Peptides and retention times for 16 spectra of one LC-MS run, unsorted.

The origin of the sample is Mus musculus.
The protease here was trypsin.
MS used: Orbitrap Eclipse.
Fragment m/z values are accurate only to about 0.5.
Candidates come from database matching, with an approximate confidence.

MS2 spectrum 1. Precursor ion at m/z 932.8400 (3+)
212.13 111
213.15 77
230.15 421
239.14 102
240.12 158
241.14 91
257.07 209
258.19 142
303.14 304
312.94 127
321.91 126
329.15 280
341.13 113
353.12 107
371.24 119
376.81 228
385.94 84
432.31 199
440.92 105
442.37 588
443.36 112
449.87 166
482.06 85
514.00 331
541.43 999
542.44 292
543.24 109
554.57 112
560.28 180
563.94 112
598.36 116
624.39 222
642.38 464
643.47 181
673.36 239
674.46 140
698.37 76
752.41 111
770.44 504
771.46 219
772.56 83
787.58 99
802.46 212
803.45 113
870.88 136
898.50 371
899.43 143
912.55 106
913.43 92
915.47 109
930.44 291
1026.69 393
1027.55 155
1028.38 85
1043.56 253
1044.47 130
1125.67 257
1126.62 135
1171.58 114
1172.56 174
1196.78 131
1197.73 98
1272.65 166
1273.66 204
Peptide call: [TMT6plex]-VLVTQQQVAQAETQLQELQEQR (0.99)
Interpreted peaks: y2 at 303.14, y3 at 432.31, y4 at 560.28, y5 at 673.36, y6 at 802.46, y7 at 930.44, y8 at 1043.56, y9 at 1171.58, y10 at 1272.65, b1 at 329.15, b2 at 442.37, b3 at 541.43, b4 at 642.38, b5 at 770.44, b6 at 898.50, b7 at 1026.69, b7++ at 514.00, b8 at 1125.67, b9 at 1196.78, b11++ at 698.37, b4-H2O at 624.39, b2 iso1 at 443.36, b3 iso1 at 542.44, b4 iso1 at 643.47, b5 iso1 at 771.46, y6 iso1 at 803.45, b6 iso1 at 899.43, b7 iso1 at 1027.55, y8 iso1 at 1044.47, b8 iso1 at 1126.62, b9 iso1 at 1197.73
Eluted at 55.4 min

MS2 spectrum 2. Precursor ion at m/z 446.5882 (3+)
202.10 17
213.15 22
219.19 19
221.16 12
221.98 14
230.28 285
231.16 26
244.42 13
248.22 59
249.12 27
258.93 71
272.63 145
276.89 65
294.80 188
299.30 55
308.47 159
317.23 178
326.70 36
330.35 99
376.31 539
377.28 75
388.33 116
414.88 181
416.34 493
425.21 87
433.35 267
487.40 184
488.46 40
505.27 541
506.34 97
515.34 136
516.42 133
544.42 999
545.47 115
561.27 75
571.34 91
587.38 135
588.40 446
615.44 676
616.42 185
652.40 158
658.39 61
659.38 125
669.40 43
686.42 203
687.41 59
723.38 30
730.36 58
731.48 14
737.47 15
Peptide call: [TMT6plex]-SVQAAM[Oxidation]EK[TMT6plex] (0.99)
Interpreted peaks: y1 at 376.31, y2 at 505.27, y3 at 652.40, y3++ at 326.70, y4 at 723.38, b1 at 317.23, b2 at 416.34, b3 at 544.42, b4 at 615.44, b4++ at 308.47, b5 at 686.42, y2-H2O at 487.40, b4-H2O++ at 299.30, b5-NH3 at 669.40, a2 at 388.33, y1 iso1 at 377.28, y2-H2O iso1 at 488.46, y2 iso1 at 506.34, b3 iso1 at 545.47, b4 iso1 at 616.42, b5 iso1 at 687.41
Eluted at 14.9 min

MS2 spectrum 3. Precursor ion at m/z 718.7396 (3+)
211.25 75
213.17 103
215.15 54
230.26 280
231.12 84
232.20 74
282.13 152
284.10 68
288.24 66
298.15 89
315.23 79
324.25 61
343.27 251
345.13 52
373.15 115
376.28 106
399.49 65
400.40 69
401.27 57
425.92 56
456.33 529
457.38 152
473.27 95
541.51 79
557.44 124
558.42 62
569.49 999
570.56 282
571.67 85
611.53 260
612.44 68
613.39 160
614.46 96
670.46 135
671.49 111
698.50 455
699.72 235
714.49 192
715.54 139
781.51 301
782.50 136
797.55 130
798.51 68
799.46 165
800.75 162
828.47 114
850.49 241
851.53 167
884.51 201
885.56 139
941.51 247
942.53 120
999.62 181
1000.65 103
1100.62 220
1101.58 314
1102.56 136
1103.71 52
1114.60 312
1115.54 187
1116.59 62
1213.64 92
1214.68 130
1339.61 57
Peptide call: [TMT6plex]-LILPDC[Carbamidomethyl]VDDSVSPIILR (0.99)
Interpreted peaks: y2 at 288.24, y5 at 611.53, y6 at 698.50, y7 at 797.55, y7++ at 399.49, y8 at 884.51, y9 at 999.62, y10 at 1114.60, y11 at 1213.64, b1 at 343.27, b2 at 456.33, b5 at 781.51, b6 at 941.51, b10-H2O at 1339.61, b10-H2O++ at 670.46, a1 at 315.23, a3 at 541.51, b3 or b8-H2O++ at 569.49, b2 iso1 at 457.38, y5 iso1 at 612.44, b5 iso1 at 782.50, y7 iso1 at 798.51, y8 iso1 at 885.56, b6 iso1 at 942.53, y9 iso1 at 1000.65, y10 iso1 at 1115.54
Eluted at 60.4 min

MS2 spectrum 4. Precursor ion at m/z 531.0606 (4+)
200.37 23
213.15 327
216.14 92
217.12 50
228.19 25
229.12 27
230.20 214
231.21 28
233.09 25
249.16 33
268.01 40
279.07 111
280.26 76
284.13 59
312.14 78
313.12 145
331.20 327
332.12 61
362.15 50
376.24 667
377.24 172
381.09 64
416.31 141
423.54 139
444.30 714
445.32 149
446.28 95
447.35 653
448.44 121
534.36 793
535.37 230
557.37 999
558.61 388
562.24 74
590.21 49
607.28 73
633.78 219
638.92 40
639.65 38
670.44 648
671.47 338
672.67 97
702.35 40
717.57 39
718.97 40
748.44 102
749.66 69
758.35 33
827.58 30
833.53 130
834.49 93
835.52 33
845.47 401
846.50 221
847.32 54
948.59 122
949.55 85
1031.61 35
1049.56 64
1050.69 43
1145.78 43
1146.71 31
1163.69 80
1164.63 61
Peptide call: [TMT6plex]-TIILYDTNLPDVSAK[TMT6plex] (0.99)
Interpreted peaks: y1 at 376.24, y2 at 447.35, y3 at 534.36, y5 at 748.44, y6 at 845.47, y6++ at 423.54, b1 at 331.20, b2 at 444.30, b3 at 557.37, b4 at 670.44, b5 at 833.53, b6 at 948.59, b7 at 1049.56, b8 at 1163.69, b9++ at 638.92, b7-H2O at 1031.61, a2 at 416.31, y1 iso1 at 377.24, b2 iso1 at 445.32, y2 iso1 at 448.44, y3 iso1 at 535.37, b4 iso1 at 671.47, y6 iso1 at 846.50, b6 iso1 at 949.55, b7 iso1 at 1050.69, b8 iso1 at 1164.63
Eluted at 50.8 min

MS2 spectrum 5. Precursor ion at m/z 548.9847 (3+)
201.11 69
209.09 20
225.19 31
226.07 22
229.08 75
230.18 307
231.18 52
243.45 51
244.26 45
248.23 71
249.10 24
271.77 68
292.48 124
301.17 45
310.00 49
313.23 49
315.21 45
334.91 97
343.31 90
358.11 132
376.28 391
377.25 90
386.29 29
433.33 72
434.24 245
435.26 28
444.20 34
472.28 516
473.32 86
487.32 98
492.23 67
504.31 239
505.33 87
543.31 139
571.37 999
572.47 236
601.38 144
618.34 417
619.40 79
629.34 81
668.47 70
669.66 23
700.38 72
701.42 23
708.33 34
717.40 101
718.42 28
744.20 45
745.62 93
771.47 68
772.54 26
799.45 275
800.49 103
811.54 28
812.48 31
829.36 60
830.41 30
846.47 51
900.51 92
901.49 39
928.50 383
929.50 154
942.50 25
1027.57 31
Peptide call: [TMT6plex]-LEVPMEVNQK[TMT6plex] (0.99)
Interpreted peaks: y1 at 376.28, y2 at 504.31, y3 at 618.34, y4 at 717.40, y5 at 846.47, b1 at 343.31, b2 at 472.28, b4 at 668.47, b4++ at 334.91, b5 at 799.45, b6 at 928.50, b7 at 1027.57, y2-NH3 at 487.32, y3-NH3 at 601.38, y4-NH3 at 700.38, a1 at 315.21, b3 or b8++ at 571.37, y1 iso1 at 377.25, b2 iso1 at 473.32, y2 iso1 at 505.33, y3 iso1 at 619.40, b4 iso1 at 669.66, y4-NH3 iso1 at 701.42, y4 iso1 at 718.42, b5 iso1 at 800.49, b6 iso1 at 929.50
Eluted at 38.2 min

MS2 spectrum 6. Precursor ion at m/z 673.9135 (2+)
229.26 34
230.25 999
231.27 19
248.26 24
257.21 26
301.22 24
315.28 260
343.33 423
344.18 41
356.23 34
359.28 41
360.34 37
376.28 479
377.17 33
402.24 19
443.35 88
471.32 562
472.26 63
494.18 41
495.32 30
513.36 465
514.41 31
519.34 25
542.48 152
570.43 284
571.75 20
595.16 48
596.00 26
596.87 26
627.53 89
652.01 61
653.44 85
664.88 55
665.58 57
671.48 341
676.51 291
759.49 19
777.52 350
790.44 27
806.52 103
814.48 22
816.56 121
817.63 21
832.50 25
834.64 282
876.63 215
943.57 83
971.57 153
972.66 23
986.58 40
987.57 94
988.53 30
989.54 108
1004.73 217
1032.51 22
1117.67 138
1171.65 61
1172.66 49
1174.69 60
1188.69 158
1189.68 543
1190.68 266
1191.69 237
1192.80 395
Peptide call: [TMT6plex]-LQVTYHK[TMT6plex] (0.99)
Interpreted peaks: y1 at 376.28, y2 at 513.36, y3 at 676.51, y4 at 777.52, y5 at 876.63, y6 at 1004.73, b1 at 343.33, b2 at 471.32, b3 at 570.43, b4 at 671.48, b5 at 834.64, b6 at 971.57, y1-NH3 at 359.28, y4-H2O at 759.49, y6-H2O at 986.58, y6-NH3 at 987.57, b4-H2O at 653.44, b5-H2O at 816.56, a1 at 315.28, a2 at 443.35, a3 at 542.48, a5 at 806.52, a6 at 943.57, y1 iso1 at 377.17, b2 iso1 at 472.26, y2 iso1 at 514.41, b6 iso1 at 972.66, y6-NH3 iso1 at 988.53
Eluted at 23.3 min

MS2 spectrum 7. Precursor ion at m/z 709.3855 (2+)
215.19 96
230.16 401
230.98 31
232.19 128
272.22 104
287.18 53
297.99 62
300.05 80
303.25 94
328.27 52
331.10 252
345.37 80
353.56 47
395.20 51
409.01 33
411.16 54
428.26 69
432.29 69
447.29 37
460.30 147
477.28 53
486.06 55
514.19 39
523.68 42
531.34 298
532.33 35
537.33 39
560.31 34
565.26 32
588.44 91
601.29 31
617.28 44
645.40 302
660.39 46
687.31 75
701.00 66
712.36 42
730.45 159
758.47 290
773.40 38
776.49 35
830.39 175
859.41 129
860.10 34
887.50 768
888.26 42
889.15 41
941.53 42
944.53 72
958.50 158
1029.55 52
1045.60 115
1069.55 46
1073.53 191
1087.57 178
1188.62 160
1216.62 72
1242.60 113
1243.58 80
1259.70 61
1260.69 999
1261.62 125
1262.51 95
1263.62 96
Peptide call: [TMT6plex]-TEQGLEWIGR (0.99)
Interpreted peaks: y2 at 232.19, y3 at 345.37, y4 at 531.34, y5 at 660.39, y6 at 773.40, y7 at 830.39, y8 at 958.50, y9 at 1087.57, b2 at 460.30, b3 at 588.44, b4 at 645.40, b5 at 758.47, b6 at 887.50, b7 at 1073.53, y2-NH3 at 215.19, y3-NH3 at 328.27, y8-NH3 at 941.53, y9-H2O at 1069.55, a1 at 303.25, a2 at 432.29, a3 at 560.31, a4 at 617.28, a5 at 730.45, a7 at 1045.60, b1 or y5++ at 331.10, y4 iso1 at 532.33
Eluted at 37.0 min

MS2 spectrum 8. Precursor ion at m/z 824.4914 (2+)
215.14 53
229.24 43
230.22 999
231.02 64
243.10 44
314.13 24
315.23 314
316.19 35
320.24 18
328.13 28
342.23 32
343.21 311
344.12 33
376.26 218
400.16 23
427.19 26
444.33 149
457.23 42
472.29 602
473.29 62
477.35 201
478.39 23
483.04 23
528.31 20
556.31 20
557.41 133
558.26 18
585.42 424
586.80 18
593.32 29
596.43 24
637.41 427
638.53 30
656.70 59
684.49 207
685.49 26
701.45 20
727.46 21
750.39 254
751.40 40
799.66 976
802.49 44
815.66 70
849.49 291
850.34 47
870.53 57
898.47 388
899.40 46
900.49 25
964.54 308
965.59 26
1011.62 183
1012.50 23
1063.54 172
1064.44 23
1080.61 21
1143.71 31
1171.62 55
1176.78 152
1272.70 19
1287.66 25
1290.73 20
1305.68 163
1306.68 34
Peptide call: [TMT6plex]-IELVDVIC[Carbamidomethyl]TK[TMT6plex] (0.99)
Interpreted peaks: y1 at 376.26, y2 at 477.35, y3 at 637.41, y4 at 750.39, y5 at 849.49, y6 at 964.54, y7 at 1063.54, y8 at 1176.78, y9 at 1305.68, b1 at 343.21, b2 at 472.29, b3 at 585.42, b4 at 684.49, b5 at 799.66, b6 at 898.47, b7 at 1011.62, b8 at 1171.62, b9 at 1272.70, y9-H2O at 1287.66, a1 at 315.23, a2 at 444.33, a3 at 557.41, a6 at 870.53, a8 at 1143.71, prec-H2O++ at 815.66, b2 iso1 at 473.29, y2 iso1 at 478.39, y3 iso1 at 638.53, b4 iso1 at 685.49, y4 iso1 at 751.40, y5 iso1 at 850.34, b6 iso1 at 899.40, y6 iso1 at 965.59, b7 iso1 at 1012.50, y7 iso1 at 1064.44, y9 iso1 at 1306.68
Eluted at 51.7 min

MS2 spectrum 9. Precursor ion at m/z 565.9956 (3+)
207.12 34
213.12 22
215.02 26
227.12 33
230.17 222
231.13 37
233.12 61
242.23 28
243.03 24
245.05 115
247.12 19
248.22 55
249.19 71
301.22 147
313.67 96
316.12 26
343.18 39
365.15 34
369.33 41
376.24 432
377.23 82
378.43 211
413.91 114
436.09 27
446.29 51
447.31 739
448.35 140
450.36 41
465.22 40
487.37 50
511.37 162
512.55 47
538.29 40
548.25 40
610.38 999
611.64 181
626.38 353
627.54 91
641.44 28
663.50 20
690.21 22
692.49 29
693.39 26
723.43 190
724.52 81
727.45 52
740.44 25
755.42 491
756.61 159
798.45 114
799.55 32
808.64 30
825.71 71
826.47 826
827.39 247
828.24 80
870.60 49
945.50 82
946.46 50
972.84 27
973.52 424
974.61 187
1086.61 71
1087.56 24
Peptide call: [TMT6plex]-APIDEAFLYAK[TMT6plex] (0.99)
Interpreted peaks: y1 at 376.24, y2 at 447.31, y3 at 610.38, y4 at 723.43, y5 at 870.60, b1 at 301.22, b3 at 511.37, b4 at 626.38, b4++ at 313.67, b5 at 755.42, b5++ at 378.43, b6 at 826.47, b6++ at 413.91, b7 at 973.52, b7++ at 487.37, b8 at 1086.61, b5-H2O++ at 369.33, y1 iso1 at 377.23, y2 iso1 at 448.35, b3 iso1 at 512.55, b4 iso1 at 627.54, y4 iso1 at 724.52, b5 iso1 at 756.61, b6 iso1 at 827.39, b7 iso1 at 974.61, b8 iso1 at 1087.56
Eluted at 49.5 min

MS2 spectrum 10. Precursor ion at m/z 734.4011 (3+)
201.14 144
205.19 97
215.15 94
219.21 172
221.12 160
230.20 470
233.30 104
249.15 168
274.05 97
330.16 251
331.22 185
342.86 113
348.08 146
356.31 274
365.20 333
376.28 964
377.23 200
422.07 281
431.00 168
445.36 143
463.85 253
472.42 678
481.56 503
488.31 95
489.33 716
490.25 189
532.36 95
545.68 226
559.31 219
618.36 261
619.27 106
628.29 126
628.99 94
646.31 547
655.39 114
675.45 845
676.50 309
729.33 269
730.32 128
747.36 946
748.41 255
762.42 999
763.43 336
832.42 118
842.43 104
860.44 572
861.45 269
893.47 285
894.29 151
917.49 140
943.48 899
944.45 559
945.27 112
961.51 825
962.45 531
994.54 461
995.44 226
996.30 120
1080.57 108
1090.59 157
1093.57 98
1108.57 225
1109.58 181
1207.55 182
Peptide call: [TMT6plex]-NTNSTLTFVTMSGELK[TMT6plex] (0.99)
Interpreted peaks: y1 at 376.28, y2 at 489.33, y3 at 618.36, y4 at 675.45, y5 at 762.42, y6 at 893.47, y7 at 994.54, y8 at 1093.57, b2 at 445.36, b3 at 559.31, b4 at 646.31, b5 at 747.36, b6 at 860.44, b7 at 961.51, b8 at 1108.57, b9 at 1207.55, b4-H2O at 628.29, b5-H2O at 729.33, b6-H2O at 842.43, b7-H2O at 943.48, b8-H2O at 1090.59, a6 at 832.42, y1 iso1 at 377.23, y2 iso1 at 490.25, y3 iso1 at 619.27, y4 iso1 at 676.50, b5 iso1 at 748.41, y5 iso1 at 763.43, b6 iso1 at 861.45, y6 iso1 at 894.29, b7-H2O iso1 at 944.45, b7 iso1 at 962.45, y7 iso1 at 995.44, b8 iso1 at 1109.58
Eluted at 49.1 min

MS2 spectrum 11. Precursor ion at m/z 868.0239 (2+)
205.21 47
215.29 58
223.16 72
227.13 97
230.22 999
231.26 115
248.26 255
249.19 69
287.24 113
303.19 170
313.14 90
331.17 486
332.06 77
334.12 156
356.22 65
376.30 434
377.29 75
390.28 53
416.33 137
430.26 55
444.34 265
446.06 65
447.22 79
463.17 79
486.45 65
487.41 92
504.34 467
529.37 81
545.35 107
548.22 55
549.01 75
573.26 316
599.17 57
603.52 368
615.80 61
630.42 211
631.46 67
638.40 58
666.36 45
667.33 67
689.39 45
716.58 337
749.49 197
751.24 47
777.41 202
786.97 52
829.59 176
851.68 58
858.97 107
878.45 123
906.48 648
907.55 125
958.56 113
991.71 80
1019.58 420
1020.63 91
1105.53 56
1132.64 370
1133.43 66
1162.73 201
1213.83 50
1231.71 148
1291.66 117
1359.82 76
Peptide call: [TMT6plex]-TIEGFEILVQK[TMT6plex] (0.99)
Interpreted peaks: y1 at 376.30, y2 at 504.34, y3 at 603.52, y4 at 716.58, y5 at 829.59, y6 at 958.56, y8 at 1162.73, y9 at 1291.66, b1 at 331.17, b2 at 444.34, b3 at 573.26, b4 at 630.42, b5 at 777.41, b6 at 906.48, b7 at 1019.58, b8 at 1132.64, b9 at 1231.71, b10 at 1359.82, y2-H2O at 486.45, y2-NH3 at 487.41, b9-H2O at 1213.83, a1 at 303.19, a2 at 416.33, a3 at 545.35, a5 at 749.49, a6 at 878.45, prec-H2O++ at 858.97, y1 iso1 at 377.29, b4 iso1 at 631.46, b6 iso1 at 907.55, b7 iso1 at 1020.63
Eluted at 54.4 min

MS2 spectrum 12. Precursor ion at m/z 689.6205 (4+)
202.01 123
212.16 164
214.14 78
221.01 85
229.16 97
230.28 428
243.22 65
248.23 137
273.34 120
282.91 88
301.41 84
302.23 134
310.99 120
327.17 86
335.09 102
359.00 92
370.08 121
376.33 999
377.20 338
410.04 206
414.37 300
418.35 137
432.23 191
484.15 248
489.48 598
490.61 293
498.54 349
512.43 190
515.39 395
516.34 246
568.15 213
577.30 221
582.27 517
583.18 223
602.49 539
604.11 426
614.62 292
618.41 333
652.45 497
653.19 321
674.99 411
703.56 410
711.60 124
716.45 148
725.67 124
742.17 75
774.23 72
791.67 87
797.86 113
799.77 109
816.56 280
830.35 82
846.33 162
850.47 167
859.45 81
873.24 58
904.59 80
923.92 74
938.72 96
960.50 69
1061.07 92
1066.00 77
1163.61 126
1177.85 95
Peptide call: [TMT6plex]-AITHPNWNANTM[Oxidation]NNDLTLLK[TMT6plex] (0.99)
Interpreted peaks: y1 at 376.33, y2 at 489.48, y3 at 602.49, y4 at 703.56, y5 at 816.56, b2 at 414.37, b3 at 515.39, b4 at 652.45, b6++ at 432.23, b8 at 1163.61, b8++ at 582.27, b10++ at 674.99, b11++ at 725.67, b11-H2O++ at 716.45, a1 at 273.34, y1 iso1 at 377.20
Eluted at 41.2 min

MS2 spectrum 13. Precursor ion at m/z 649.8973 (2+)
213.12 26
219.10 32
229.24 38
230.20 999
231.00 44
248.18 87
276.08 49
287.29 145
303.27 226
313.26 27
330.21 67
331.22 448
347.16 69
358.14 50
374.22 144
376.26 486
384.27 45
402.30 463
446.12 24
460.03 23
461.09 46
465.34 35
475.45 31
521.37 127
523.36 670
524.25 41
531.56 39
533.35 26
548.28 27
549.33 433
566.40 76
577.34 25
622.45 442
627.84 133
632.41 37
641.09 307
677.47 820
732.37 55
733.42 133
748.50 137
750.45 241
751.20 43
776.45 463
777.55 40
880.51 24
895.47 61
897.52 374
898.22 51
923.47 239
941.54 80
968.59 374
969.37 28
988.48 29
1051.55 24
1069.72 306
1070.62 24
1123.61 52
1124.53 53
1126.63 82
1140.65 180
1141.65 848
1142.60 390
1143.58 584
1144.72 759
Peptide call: [TMT6plex]-TAFQVFK[TMT6plex] (0.99)
Interpreted peaks: y1 at 376.26, y2 at 523.36, y3 at 622.45, y4 at 750.45, y5 at 897.52, y6 at 968.59, b1 at 331.22, b2 at 402.30, b3 at 549.33, b4 at 677.47, b5 at 776.45, b6 at 923.47, y4-NH3 at 733.42, y5-NH3 at 880.51, b2-H2O at 384.27, a1 at 303.27, a2 at 374.22, a3 at 521.37, a5 at 748.50, prec-H2O++ at 641.09, y2 iso1 at 524.25, b5 iso1 at 777.55
Eluted at 39.5 min

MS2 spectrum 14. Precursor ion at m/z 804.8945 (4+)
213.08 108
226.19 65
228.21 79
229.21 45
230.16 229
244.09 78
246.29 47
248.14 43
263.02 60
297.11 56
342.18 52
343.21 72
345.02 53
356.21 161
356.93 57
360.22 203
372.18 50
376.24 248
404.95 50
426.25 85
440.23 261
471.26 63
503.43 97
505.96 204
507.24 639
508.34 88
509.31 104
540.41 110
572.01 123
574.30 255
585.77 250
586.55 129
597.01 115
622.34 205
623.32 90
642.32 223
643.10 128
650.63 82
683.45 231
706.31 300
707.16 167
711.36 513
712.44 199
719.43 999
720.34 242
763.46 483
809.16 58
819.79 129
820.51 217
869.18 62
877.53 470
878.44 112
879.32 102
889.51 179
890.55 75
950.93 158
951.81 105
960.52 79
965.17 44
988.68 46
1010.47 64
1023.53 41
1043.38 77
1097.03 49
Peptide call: [TMT6plex]-DGTAHPAMC[Carbamidomethyl]LQNLDM[Oxidation]LNEAGLPDMK[TMT6plex] (0.99)
Interpreted peaks: y1 at 376.24, y2 at 507.24, y3 at 622.34, y4 at 719.43, y4++ at 360.22, y6 at 889.51, y7 at 960.52, b4 at 574.30, b5 at 711.36, b5++ at 356.21, b6++ at 404.95, b7++ at 440.23, b8 at 1010.47, b8++ at 505.96, b9++ at 585.77, b10++ at 642.32, b11++ at 706.31, b12++ at 763.46, b13++ at 819.79, b14++ at 877.53, b15++ at 950.93, y2 iso1 at 508.34, y3 iso1 at 623.32, b5 iso1 at 712.44, y4 iso1 at 720.34, y6 iso1 at 890.55
Eluted at 48.9 min

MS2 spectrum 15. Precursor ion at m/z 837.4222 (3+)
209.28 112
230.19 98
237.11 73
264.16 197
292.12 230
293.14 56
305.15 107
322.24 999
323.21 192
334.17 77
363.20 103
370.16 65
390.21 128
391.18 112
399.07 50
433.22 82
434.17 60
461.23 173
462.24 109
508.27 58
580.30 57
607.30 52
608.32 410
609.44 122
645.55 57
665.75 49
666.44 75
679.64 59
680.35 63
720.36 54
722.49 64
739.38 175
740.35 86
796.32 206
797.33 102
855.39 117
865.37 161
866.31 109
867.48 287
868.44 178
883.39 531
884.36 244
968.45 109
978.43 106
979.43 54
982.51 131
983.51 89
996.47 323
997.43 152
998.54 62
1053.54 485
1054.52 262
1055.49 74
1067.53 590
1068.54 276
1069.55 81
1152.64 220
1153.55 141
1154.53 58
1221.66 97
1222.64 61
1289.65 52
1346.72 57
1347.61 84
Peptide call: [TMT6plex]-C[Carbamidomethyl]AFMGSLAPGHVADFLVADFR (0.99)
Interpreted peaks: y2 at 322.24, y4 at 508.27, y5 at 607.30, y6 at 720.36, y7 at 867.48, y8 at 982.51, y9 at 1053.54, y10 at 1152.64, y11 at 1289.65, y11++ at 645.55, y12 at 1346.72, y13++ at 722.49, b1 at 390.21, b2 at 461.23, b3 at 608.32, b4 at 739.38, b4++ at 370.16, b5 at 796.32, b6 at 883.39, b7 at 996.47, b8 at 1067.53, b10 at 1221.66, y2-NH3 at 305.15, b6-H2O at 865.37, b7-H2O at 978.43, a2 at 433.22, a3 at 580.30, a6 at 855.39, a7 at 968.45, b3 iso1 at 609.44, b4 iso1 at 740.35, b5 iso1 at 797.33, b6-H2O iso1 at 866.31, y7 iso1 at 868.44, b6 iso1 at 884.36, b7-H2O iso1 at 979.43, y8 iso1 at 983.51, b7 iso1 at 997.43, y9 iso1 at 1054.52, b8 iso1 at 1068.54, y10 iso1 at 1153.55, b10 iso1 at 1222.64
Eluted at 62.6 min

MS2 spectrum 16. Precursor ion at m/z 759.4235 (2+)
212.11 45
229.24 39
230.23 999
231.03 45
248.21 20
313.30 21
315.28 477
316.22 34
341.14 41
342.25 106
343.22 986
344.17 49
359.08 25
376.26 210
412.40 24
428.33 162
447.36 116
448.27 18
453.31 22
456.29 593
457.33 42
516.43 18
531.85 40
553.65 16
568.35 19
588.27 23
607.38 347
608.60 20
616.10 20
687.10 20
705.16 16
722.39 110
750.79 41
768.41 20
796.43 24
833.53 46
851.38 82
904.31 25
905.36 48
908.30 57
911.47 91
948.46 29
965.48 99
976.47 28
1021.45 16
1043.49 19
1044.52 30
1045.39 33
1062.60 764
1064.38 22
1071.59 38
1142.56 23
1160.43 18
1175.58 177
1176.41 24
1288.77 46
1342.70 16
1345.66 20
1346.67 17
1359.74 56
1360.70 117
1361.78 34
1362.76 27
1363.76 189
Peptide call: [TMT6plex]-LLPNEDC[Carbamidomethyl]AK[TMT6plex] (0.99)
Interpreted peaks: y1 at 376.26, y2 at 447.36, y3 at 607.38, y4 at 722.39, y5 at 851.38, y6 at 965.48, y7 at 1062.60, y7++ at 531.85, y8 at 1175.58, y8++ at 588.27, b1 at 343.22, b2 at 456.29, b5 at 796.43, b6 at 911.47, b7 at 1071.59, b8 at 1142.56, y5-H2O at 833.53, y6-NH3 at 948.46, y7-H2O at 1044.52, y7-NH3 at 1045.39, a1 at 315.28, a2 at 428.33, a5 at 768.41, y2 iso1 at 448.27, b2 iso1 at 457.33, y8 iso1 at 1176.41
Eluted at 29.6 min